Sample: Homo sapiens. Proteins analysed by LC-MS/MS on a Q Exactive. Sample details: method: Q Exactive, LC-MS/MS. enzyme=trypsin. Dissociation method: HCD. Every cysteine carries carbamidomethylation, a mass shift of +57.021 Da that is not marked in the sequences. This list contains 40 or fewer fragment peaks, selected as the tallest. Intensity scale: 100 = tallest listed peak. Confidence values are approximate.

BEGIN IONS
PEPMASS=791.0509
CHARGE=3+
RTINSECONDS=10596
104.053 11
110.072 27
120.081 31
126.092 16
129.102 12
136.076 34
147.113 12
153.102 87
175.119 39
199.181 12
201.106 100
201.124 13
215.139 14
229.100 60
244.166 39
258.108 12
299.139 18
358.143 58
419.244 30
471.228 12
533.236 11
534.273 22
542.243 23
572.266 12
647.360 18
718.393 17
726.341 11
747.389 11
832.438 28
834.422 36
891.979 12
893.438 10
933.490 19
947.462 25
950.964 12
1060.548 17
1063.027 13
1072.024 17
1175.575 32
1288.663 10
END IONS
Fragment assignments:
  175.119 y1 +R
  419.244 y3 +MI
  534.273 y4 +D
  647.360 y5 +I
  718.393 y6 +A
  832.438 y7 +N
  947.462 y8 +D
  1060.548 y9 +L
  1175.575 y10 +N(+0.98)
  1288.663 y11 +I
  950.964 y17++
  1072.024 y19++ +EI
  229.100 b2 +PM
  358.143 b3 +E
  471.228 b4 +I
  542.243 b10++
  1063.027 y19-H2O++
  533.236 b10-H2O++
  201.106 a2
  201.124 int IS
  104.053 Imm-M
  110.072 Imm-H
Best match: PMEISGTHTEIN(+0.98)LDNAIDMIR
Estimated probability: 0.99
Mods: deamidation on N12; Calculated mass: 2370.1195 Da; Mass error: +4.8 ppm; Matched intensity: 60%; Bond coverage: 13 of 20; Measured neutral mass: 2370.131 Da; Order not shown by the fragments: P1-M2, S5-E10, M19-I20